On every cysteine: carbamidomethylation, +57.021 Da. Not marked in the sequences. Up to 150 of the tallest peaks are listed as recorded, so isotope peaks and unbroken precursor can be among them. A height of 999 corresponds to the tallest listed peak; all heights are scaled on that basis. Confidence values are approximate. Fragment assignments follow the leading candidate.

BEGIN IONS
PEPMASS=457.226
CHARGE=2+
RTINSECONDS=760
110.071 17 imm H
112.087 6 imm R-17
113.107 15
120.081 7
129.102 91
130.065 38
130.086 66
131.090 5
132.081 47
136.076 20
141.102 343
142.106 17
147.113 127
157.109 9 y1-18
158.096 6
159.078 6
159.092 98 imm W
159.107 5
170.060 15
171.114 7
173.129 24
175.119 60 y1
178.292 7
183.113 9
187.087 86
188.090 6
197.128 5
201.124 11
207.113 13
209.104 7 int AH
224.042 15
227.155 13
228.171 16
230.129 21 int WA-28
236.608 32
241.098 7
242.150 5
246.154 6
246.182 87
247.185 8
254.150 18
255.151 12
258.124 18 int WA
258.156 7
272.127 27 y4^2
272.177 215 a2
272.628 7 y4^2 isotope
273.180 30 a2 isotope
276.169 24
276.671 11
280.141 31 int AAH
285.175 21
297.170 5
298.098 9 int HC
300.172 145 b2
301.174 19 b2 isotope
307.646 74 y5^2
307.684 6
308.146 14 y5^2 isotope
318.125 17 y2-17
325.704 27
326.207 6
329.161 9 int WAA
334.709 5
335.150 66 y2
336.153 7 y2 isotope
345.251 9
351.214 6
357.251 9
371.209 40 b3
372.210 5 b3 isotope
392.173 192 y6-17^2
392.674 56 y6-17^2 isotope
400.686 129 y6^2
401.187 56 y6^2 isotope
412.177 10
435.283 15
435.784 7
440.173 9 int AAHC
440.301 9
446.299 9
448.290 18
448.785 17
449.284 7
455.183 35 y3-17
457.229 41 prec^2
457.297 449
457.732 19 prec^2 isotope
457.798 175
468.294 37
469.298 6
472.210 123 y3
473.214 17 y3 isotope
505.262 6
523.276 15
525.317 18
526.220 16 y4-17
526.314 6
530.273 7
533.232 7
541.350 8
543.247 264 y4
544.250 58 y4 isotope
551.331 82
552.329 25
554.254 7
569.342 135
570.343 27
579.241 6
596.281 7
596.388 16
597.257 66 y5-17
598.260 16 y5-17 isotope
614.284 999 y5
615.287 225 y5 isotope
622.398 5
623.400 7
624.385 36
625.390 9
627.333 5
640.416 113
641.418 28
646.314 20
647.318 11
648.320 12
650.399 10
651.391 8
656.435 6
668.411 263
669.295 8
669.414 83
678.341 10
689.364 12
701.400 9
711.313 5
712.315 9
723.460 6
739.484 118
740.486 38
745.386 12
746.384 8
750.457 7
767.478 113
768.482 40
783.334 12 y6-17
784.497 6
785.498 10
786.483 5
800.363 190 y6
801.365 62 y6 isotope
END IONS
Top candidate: LWAAHCR, probability 99%
Formula: C40H60N14O9S; Matched intensity: 50%; Bonds covered: 6 of 6

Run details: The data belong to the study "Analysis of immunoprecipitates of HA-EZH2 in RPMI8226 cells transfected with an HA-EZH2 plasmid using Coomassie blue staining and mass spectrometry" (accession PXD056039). The sample material stems from Homo sapiens. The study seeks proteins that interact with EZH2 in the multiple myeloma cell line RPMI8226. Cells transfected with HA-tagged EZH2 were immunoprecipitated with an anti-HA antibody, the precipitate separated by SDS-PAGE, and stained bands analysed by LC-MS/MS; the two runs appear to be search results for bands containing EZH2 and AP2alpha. Sample details: strain: RPMI8226; material: myeloma cell line immunoprecipitate; genotype: transfected with HA-EZH2 plasmid; treatment: anti-HA immunoprecipitation (bait HA-EZH2); extract: anti-HA immunoprecipitate, SDS-PAGE gel band, trypsin digest. The protein sample was treated with trypsin for digestion. For these measurements the instrument was LTQ Orbitrap and fragmentation was done by HCD.